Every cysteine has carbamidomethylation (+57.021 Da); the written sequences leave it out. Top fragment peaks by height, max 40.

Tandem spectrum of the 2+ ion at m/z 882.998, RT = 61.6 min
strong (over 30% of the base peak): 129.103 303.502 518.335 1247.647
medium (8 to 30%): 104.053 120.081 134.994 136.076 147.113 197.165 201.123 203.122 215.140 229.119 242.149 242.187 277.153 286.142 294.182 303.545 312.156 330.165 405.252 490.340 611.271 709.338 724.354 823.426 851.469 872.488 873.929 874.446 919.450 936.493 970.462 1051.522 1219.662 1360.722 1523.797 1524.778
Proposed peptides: {"KLYLPVDLVISDDFK": "confident, 99%"}
Share of listed intensity explained: 63%; Cleavages seen: 10 of 14; Measured neutral mass: 1763.981 Da; Residues the ladder does not order: K1-L2, P5-V6, S11-D13
Peak identities: 147.113: y1, 294.182: y2, 611.271: y5, 724.354: y6, 823.426: y7, 936.493: y8, 1051.522: y9, 1247.647: y11, 1360.722: y12, 1523.797: y13, 242.187: b2, 405.252: b3, 518.335: b4, 129.103: y1-H2O, 277.153: y2-NH3, 490.340: a4, 201.123: int(IS), 229.119: int(DL), 312.156: int(PVD), 120.081: imm F, 136.076: imm Y

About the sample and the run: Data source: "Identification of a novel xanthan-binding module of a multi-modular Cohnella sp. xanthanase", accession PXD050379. The origin of the sample is Cohnella sp. A xanthan-degrading Cohnella sp. isolate from spoiled food thickener was grown on LB, glucose mineral medium or xanthan mineral medium. Culture supernatant secretomes (three biological replicates per medium) were compared by label-free proteomics to find xanthan-induced enzymes, leading to the xanthanase CspXan9 and its novel CBM66 xanthan-binding module. The digesting enzyme was trypsin. Instrument: Q Exactive HF; fragmentation: HCD.